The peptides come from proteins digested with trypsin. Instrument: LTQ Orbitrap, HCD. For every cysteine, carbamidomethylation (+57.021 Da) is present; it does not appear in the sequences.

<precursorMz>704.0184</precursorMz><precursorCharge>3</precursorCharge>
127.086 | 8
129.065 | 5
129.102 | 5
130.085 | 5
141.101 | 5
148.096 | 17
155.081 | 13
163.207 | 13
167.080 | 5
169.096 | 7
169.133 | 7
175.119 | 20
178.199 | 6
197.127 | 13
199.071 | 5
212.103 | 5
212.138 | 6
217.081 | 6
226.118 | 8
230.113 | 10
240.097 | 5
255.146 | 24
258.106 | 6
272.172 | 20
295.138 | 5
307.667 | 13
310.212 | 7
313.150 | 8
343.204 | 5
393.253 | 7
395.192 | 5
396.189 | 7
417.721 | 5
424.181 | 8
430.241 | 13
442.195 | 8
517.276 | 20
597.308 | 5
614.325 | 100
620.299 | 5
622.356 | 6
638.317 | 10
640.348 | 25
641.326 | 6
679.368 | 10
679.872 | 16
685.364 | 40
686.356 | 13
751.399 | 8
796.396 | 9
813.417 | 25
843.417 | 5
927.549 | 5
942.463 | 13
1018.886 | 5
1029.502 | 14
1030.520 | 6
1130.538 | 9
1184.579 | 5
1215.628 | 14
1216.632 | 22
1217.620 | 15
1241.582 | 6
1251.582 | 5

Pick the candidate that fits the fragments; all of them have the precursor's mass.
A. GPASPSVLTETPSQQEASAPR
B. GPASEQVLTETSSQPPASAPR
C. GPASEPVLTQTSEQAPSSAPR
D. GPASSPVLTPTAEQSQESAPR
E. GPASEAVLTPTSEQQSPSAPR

Answer: C, GPASEPVLTQTSEQAPSSAPR. Matches among the b and y ions: 7 for A, 8 for B, 18 for C, 7 for D and 10 for E.

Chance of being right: 99%
Annotation:
- a2, 127.086
- int(PA-28), 141.101
- b2, 155.081
- int(PA), 169.096
- int(PV-28), 169.133
- y1, 175.119
- int(PV), 197.127
- int(SE-18), 199.071
- int(TQ-18), 212.103
- int(SE), 217.081
- b3, 226.118
- int(TQ), 230.113
- int(EQ-18), 240.097
- y2-17, 255.146
- int(EQ), 258.106
- y2, 272.172
- b4-18, 295.138
- y6^2, 307.667
- int(PVL), 310.212
- b4, 313.150
- y3, 343.204
- b5-18, 424.181
- y4, 430.241
- b5, 442.195
- y5, 517.276
- y6-17, 597.308
- y6, 614.325
- b7-18, 620.299
- b7, 638.317
- y7, 685.364
- b8, 751.399
- y8-17, 796.396
- y8, 813.417
- y9, 942.463
- y10, 1029.502
- y11, 1130.538
- y12-17, 1241.582